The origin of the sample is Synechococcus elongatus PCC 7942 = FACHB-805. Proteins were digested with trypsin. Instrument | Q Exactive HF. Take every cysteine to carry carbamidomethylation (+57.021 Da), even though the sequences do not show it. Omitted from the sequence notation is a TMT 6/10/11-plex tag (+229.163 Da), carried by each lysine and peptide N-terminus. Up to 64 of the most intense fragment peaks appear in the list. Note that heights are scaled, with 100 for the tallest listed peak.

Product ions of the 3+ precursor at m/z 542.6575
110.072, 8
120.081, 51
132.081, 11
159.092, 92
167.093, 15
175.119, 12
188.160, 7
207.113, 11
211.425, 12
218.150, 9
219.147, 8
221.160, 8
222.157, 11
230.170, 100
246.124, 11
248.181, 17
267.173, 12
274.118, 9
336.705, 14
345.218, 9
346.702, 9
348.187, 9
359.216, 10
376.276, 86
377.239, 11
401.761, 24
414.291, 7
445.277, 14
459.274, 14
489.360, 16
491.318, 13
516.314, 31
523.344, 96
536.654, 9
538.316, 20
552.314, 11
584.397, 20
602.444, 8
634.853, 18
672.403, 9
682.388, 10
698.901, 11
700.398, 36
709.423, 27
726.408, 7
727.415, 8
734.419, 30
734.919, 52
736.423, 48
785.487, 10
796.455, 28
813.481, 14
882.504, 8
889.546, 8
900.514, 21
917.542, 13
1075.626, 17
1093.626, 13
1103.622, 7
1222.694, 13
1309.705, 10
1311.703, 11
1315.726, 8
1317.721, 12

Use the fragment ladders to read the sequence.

Precursor m/z = 542.6575, charge = 3+, neutral mass = 1624.951 Da.

Starting from water plus a proton (19.018), the y series reads from the C-terminus:
y1 376.276: +357.258 = K(+229.16)
y2 523.344: +147.068 = F
y3 709.423: +186.079 = W
y4 796.455: +87.032 = S
y 1093.626: +297.171 = a gap, not read here
Mass difference, last y ion to MH+: 532.33 = a gap (could be F + R, after taking off the terminal +229.16, in either order)

b series, reading in from the N-terminus, initial value a proton (1.007):
b1 377.239: +376.232 = F with the terminal +229.16
b 917.542: +540.303 = a gap, not read here
b 1103.622: +186.080 = W
Step from the final b ion to the whole peptide (MH+ - H2O): 504.33 = a gap (could be F + K(+229.16), in either order)

Joining the ladders at b 377.239 and y 1093.626: 156.10 = R

Result: FR<gap 297.171>SWFK, incomplete where a mass is shown.

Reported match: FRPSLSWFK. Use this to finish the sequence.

Gap 297.171 -> PSL (297.169)
Whole peptide: calculated 1624.950 Da, measured 1624.951.

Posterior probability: 99%
Matched peaks: 120.081 [imm. F], 159.092 [imm. W], 230.170 [intact tag], 246.124 [internal SW-CO], 267.173 [b2^2], 274.118 [internal SW], 346.702 [y3-NH3^2], 359.216 [b4^2], 376.276 [y1], 377.239 [b1], 459.274 [b6^2], 516.314 [b2-NH3], 523.344 [y2], 536.654 [precursor-H2O^3], 538.316 [y7-H2O^2], 552.314 [b7^2], 700.398 [b4-NH3], 709.423 [y3], 796.455 [y4], 813.481 [b5-NH3], 889.546 [a6], 900.514 [b6-NH3], 917.542 [b6], 1075.626 [a7], 1093.626 [y7], 1103.622 [b7]